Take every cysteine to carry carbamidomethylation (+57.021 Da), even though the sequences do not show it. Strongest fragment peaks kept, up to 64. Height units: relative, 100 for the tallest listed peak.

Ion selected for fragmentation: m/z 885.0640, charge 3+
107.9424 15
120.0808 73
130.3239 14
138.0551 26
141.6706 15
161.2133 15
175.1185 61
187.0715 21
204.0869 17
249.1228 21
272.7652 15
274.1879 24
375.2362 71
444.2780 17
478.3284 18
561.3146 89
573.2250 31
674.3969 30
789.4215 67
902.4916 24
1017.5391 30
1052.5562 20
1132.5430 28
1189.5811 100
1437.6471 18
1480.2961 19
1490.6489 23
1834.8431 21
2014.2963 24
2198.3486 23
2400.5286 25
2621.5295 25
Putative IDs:
* SNNQEVSAFGEDGEGDDLDLWTVR | 0.99
Mods: none | Chemical formula: C111H165N31O45 | Theoretical neutral mass: 2652.1576 Da | Explained intensity: 66% | Protein: Stromal cell-derived factor 2-like protein 1 (SDF2L1, Q9HCN8) | Position in protein: 125-148 | Organism: Homo sapiens | Measured neutral mass: 2652.170 Da | Residues whose order the peaks leave open: S1-E5, V6-E11, D12-E14
Peak identities:
120.0808: imm F
175.1185: y1
187.0715: GE internal
274.1879: y2
375.2362: y3
561.3146: y4
573.2250: b5
674.3969: y5
789.4215: y6
902.4916: y7
1017.5391: y8
1132.5430: y9
1189.5811: y10
1490.6489: y13

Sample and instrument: Source organism: Homo sapiens. The sample: fraction: 10. Fragmentation type: HCD.